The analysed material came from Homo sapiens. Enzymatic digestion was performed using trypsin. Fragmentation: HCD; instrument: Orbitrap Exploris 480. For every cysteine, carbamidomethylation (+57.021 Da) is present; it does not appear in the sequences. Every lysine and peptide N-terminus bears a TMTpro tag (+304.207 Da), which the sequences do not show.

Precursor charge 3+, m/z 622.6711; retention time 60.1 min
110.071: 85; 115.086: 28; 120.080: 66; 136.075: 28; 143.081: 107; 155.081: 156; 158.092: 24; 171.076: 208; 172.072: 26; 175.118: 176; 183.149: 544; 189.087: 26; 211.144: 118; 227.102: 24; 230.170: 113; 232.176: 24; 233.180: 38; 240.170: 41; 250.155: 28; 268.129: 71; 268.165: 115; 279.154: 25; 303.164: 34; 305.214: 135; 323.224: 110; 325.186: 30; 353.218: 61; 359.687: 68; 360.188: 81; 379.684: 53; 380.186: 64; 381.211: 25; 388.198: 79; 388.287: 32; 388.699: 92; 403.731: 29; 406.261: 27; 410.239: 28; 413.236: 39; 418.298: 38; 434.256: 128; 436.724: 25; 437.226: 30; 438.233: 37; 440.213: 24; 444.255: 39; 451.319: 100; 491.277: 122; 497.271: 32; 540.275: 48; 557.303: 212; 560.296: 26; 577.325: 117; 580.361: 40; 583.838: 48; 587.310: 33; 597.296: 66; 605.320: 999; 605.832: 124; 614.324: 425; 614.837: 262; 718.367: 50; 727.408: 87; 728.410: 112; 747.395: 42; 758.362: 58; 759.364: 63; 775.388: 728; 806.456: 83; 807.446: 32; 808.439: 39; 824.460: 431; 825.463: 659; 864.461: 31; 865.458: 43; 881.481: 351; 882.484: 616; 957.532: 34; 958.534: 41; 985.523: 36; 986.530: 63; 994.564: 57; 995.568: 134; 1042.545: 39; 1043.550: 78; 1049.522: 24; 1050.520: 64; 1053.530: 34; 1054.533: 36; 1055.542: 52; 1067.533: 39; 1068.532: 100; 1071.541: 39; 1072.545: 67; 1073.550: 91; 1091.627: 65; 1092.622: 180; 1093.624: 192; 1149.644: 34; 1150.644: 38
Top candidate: EGNP[Oxidation]GPLGPIGP[Oxidation]P[Oxidation]GVR [75%]
Fragment assignments: 143.081 = P[Oxidation]G-CO internal, 155.081 = GP internal, 158.092 = y1-NH3, 171.076 = P[Oxidation]G internal, 172.072 = GN internal, 175.118 = y1, 183.149 = PL-CO internal, 211.144 = PL internal, 227.102 = P[Oxidation]P[Oxidation] internal, 268.129 = P[Oxidation]GP internal, 268.165 = GPL internal, 279.154 = y5²⁺, 305.214 = tag ion, 325.186 = GPLG internal, 381.211 = P[Oxidation]GPL internal, 406.261 = a1, 434.256 = b1, 438.233 = P[Oxidation]GPLG internal, 444.255 = y4, 491.277 = b2, 540.275 = y5-NH3, 557.303 = y5, 577.325 = a3, 587.310 = b3-H2O, 597.296 = y6-NH3, 605.320 = b3, 614.324 = y6, 718.367 = b4, 727.408 = y7, 747.395 = a5, 758.362 = b5-NH3, 775.388 = b5, 824.460 = y8, 864.461 = y9-NH3, 881.481 = y9, 957.532 = a7, 958.534 = a7 13C, 985.523 = b7, 994.564 = y10, 1042.545 = b8, 1091.627 = y11